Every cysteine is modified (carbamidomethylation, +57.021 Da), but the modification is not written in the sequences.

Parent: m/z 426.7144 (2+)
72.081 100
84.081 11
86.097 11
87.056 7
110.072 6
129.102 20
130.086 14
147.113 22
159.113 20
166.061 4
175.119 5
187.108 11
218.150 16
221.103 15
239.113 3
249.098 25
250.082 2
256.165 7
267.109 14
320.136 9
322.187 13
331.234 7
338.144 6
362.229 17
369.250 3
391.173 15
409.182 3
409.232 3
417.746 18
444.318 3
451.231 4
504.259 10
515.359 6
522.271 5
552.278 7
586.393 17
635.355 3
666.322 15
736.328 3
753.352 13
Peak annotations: y1 = 175.119; y2 = 322.187; y3 = 451.231; y4 = 552.278; y5 = 666.322; y6 = 753.352; b2 = 187.108; y6-17 = 736.328; a2 = 159.113; immonium V = 72.081; immonium N = 87.056
Best candidate: VSNTEFR
Posterior probability: 99%
Modifications: none | Molecular formula: C36H57N11O13 | Monoisotopic mass: 851.4137 Da | Intensity explained: 40% | Backbone bonds with an ion: 6 of 6 | From protein: Anaerobically-induced outer membrane porin OprE (oprE, G3XDA5) | Position in protein: 137-143 | Species: Pseudomonas aeruginosa | Order not shown by the fragments: none
Likely co-fragmented peptide: EHAALLAK (2+), giving y1 = 147.113; y2 = 218.150; b2 = 267.109; y3 = 331.234; b3 = 338.144; b4 = 409.182; y4 = 444.318; y5 = 515.359; b5 = 522.271; y6 = 586.393; b6 = 635.355

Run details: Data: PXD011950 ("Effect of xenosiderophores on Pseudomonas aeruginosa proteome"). The sample comes from Pseudomonas aeruginosa PAO1. The study asks how Pseudomonas aeruginosa changes its proteome when it senses siderophores made by other microbes (xenosiderophores). PAO1 was grown under iron starvation with or without different xenosiderophores, and cell lysates were analysed by shotgun proteomics in biological triplicates. Experimental condition: strain: PAO1; material: cell lysate; medium: iron-starvation medium. Proteolysis: trypsin. The peptides were measured on Q Exactive.